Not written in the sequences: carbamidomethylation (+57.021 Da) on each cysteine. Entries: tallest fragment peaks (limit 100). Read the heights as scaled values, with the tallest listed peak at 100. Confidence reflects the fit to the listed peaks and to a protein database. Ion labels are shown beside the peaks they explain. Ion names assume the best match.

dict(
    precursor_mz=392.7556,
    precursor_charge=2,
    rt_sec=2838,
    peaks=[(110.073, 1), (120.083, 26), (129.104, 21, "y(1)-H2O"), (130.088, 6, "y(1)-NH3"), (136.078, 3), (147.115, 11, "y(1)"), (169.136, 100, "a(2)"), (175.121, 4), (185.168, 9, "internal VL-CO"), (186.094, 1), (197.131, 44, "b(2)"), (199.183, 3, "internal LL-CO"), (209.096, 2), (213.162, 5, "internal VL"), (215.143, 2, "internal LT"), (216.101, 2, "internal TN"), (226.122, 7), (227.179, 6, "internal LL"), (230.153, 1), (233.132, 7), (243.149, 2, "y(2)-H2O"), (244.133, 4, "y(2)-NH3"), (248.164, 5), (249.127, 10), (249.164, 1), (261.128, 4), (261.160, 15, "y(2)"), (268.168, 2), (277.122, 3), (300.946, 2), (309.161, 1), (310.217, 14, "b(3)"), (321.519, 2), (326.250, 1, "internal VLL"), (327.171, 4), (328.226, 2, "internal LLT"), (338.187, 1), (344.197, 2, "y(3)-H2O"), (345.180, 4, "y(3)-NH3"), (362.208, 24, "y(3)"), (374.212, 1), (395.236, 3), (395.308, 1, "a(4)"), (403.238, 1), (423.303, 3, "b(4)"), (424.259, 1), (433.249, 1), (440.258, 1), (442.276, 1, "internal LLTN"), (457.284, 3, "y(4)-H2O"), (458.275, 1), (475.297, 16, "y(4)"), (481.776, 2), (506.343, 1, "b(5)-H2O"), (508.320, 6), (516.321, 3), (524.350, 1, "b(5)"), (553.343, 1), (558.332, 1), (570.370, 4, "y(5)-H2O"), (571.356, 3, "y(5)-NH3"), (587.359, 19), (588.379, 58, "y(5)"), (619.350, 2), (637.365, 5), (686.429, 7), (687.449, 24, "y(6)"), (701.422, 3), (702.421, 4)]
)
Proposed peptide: PVLLTNK
Reliability: 0.50
Close rivals: PVIITNK 0.50

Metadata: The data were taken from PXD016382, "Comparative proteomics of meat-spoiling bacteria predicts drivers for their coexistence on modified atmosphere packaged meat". Proteolysis: trypsin. The peptide ions were fragmented by HCD; the mass spectrometer was Q Exactive HF-X.